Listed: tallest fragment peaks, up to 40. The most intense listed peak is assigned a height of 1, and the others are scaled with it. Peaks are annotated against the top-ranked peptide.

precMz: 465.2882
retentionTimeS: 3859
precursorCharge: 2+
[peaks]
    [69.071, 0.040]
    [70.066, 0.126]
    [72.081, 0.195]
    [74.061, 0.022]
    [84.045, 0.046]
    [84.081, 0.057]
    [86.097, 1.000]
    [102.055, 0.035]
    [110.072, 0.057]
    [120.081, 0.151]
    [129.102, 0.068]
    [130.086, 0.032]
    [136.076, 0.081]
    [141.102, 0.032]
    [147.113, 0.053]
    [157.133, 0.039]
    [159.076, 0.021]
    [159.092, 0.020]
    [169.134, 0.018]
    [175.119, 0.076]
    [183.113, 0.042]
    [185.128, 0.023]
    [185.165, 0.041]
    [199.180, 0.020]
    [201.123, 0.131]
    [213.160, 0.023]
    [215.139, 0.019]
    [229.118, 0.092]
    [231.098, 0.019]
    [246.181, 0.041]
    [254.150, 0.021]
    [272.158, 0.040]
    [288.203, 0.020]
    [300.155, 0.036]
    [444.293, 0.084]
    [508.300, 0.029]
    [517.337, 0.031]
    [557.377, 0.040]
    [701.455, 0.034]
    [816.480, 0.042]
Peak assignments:
147.113  y1
246.181  y2
517.337  y5
701.455  y7
816.480  y8
229.118  b2
300.155  b3
129.102  y1-H2O
130.086  y1-NH3
201.123  a2
272.158  a3
157.133  int AL-CO
159.076  int SA
185.128  int AL
185.165  int LV-CO
213.160  int LV
72.081  imm(V)
84.081  imm(K-NH3)
86.097  imm(L/I)
Putative peptide: IDALSALVK
Assignment confidence: confident
Modified residues: none
Molecular formula: C42H76N10O13
Calculated mass: 928.5593 Da
Bond coverage: 6 of 8
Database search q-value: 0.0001
Precursor neutral mass: 928.562 Da
Stretches of unproven order: S5-L7

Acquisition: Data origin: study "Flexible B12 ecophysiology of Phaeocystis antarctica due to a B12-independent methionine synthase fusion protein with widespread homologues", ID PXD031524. Species: Phaeocystis antarctica. The study examines how the Antarctic haptophyte Phaeocystis antarctica responds to a matrix of iron and vitamin B12 conditions, testing whether it requires B12. Cultures were analysed by label-free shotgun proteomics with proteogenomics, which detected a B12-independent methionine synthase fusion protein (MetE-fusion). Protease for the digest: trypsin. Instrument of acquisition: Q Exactive.